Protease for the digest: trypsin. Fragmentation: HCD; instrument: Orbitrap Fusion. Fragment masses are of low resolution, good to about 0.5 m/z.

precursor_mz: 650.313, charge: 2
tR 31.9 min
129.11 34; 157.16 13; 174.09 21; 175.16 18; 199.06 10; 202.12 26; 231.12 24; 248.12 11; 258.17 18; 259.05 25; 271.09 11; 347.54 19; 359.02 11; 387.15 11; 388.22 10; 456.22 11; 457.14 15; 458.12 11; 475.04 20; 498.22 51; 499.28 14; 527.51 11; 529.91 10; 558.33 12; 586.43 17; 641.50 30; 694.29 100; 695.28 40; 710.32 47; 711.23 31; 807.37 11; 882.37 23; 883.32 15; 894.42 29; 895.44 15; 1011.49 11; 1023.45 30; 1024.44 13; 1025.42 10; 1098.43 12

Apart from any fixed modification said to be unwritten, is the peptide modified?
The answer is no.

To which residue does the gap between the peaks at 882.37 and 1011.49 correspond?
The separation is 129.12, consistent with glutamate (E) at residue mass 129.04.

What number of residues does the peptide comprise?
Length: 12 residues.

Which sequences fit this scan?
* NSSEGDPDPILR [very strong]

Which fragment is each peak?
y4 = 498.22 | y6 +PD = 710.32 | y8 +GD = 882.37 | y9 +E = 1011.49 | y10 +S = 1098.43 | b2 +NS = 202.12 | b5 +SEG = 475.04 | y7-H2O = 807.37 | b5-H2O = 457.14 | a2 = 174.09 | y2-NH3 or b3-H2O = 271.09 | precursor-H2O²⁺ = 641.50 | y4+i = 499.28 | y8+i = 883.32

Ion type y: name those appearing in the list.
y4, y6, y8, y9 and y10.

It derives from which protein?
Probable ATP-dependent RNA helicase DHX35 (dhx35.S, A0A974BTL4), residues 592 to 603; the same sequence is also encoded elsewhere (other genes: 2).